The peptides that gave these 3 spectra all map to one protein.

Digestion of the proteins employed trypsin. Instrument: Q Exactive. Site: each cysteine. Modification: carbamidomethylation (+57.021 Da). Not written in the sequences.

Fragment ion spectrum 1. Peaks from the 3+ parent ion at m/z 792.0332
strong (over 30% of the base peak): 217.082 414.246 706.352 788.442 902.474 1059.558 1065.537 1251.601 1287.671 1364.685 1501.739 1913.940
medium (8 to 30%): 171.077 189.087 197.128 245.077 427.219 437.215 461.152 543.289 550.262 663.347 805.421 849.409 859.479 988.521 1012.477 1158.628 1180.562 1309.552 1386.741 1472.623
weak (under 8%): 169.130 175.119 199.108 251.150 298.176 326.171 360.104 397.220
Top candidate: TDEDPESVHLADYPVYEPAAR (0.99)
Ions assigned:
902.474: y8
706.352: y6
1251.601: y11
1065.537: y9
414.246: y4
1913.940: y17
1364.685: y12
1501.739: y13
217.082: b2
1180.562: y10
805.421: y7
189.087: a2
543.289: y5
550.262: PESVH internal
1309.552: b12
663.347: PESVHL internal
1472.623: b13
461.152: b4
197.128: PV internal
437.215: HLAD internal
245.077: DE internal
397.220: y4-NH3
175.119: y1
251.150: HL internal
360.104: DED internal
Likely also present: TPVEVAEAPGFVVNR (2+, m/z 792.92): b2 199.108, b3 298.176, b4 427.219, y7 788.442, y8 859.479, y9 988.521, y10 1059.558, y11 1158.628, y12 1287.671, y13 1386.741

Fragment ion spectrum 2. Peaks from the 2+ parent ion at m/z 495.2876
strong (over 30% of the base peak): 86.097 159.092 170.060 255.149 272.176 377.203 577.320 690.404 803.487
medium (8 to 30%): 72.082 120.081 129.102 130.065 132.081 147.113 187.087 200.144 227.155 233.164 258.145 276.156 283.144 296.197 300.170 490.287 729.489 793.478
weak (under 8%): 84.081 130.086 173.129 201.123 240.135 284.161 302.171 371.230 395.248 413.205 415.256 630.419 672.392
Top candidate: WILSITEK (0.99)
Ions assigned:
690.404: y6
272.176: a2
86.097: immonium L/I
159.092: immonium W
377.203: y3
577.320: y5
803.487: y7
147.113: y1
258.145: y2-H2O
490.287: y4
300.170: b2
276.156: y2
129.102: y1-H2O
201.123: LS internal
84.081: immonium K-NH3
395.248: b3-H2O
415.256: LSIT internal
130.086: y1-NH3
672.392: y6-H2O
284.161: SIT-H2O internal
302.171: SIT internal
173.129: LS-CO internal

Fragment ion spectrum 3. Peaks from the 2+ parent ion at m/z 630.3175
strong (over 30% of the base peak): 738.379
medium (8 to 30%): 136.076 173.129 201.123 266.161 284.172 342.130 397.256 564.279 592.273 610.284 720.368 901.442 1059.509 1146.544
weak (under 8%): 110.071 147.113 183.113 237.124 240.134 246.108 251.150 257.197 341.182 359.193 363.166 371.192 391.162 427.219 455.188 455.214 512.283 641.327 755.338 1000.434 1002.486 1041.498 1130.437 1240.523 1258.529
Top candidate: LSGTYPEDLHK (0.99)
Ions assigned:
738.379: y6
901.442: y7
136.076: immonium Y
592.273: PEDLH internal
284.172: y2
1059.509: y9
1146.544: y10
173.129: a2
720.368: y6-H2O
201.123: b2
397.256: y3
266.161: y2-H2O
342.130: PED internal
512.283: y4
246.108: SGT internal
341.182: b4-H2O
110.071: immonium H
240.134: b3-H2O
251.150: LH internal
455.214: PEDL internal
147.113: y1
641.327: y5
1041.498: y9-H2O
359.193: b4
1002.486: y8
183.113: b2-H2O

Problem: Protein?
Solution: Isoleucine--tRNA ligase (ileS, A0AAE6ITW3, Treponema phagedenis).

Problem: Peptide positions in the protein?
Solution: LSGTYPEDLHK (510-520), WILSITEK (720-727), TDEDPESVHLADYPVYEPAAR (811-831).

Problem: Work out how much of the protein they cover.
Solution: 40 of 1086 residues, which is 4%.